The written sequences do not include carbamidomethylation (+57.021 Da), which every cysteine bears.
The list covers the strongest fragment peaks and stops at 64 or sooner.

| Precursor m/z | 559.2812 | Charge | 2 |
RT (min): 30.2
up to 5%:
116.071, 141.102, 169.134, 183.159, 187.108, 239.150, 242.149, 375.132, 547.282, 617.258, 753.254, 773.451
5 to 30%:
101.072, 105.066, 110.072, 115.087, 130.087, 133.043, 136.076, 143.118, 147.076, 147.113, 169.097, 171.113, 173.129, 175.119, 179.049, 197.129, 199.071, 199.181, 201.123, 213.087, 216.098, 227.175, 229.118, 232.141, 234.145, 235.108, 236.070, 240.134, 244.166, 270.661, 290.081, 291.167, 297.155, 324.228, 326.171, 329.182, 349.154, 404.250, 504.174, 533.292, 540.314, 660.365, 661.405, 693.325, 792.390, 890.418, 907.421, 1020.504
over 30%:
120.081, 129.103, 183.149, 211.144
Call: PLDVCEIGSK
How sure: 99%
Mods: only the fixed ones | Chemical formula: C47H80N12O17S | Calculated monoisotopic mass: 1116.5485 Da | Neutral mass: 1116.548 Da | Specificity: one end was not made by the enzyme
Identified fragments:
y1-H2O: 129.10
y1-NH3: 130.09
Imm-C(cam): 133.04
y1: 147.11
a2: 183.15
b2: 211.14
y2: 234.15
y3: 291.17
b3: 326.17
int(DVC): 375.13
y4: 404.25
int(DVCE): 504.17
y5: 533.29
y6: 693.33
y7: 792.39
y8: 907.42
y9: 1020.50

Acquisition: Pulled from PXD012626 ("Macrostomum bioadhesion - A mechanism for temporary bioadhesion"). Sample source (organism): Macrostomum lignano. Sample details: strain: DV1. The protease used was trypsin. Measured on Q Exactive (HCD).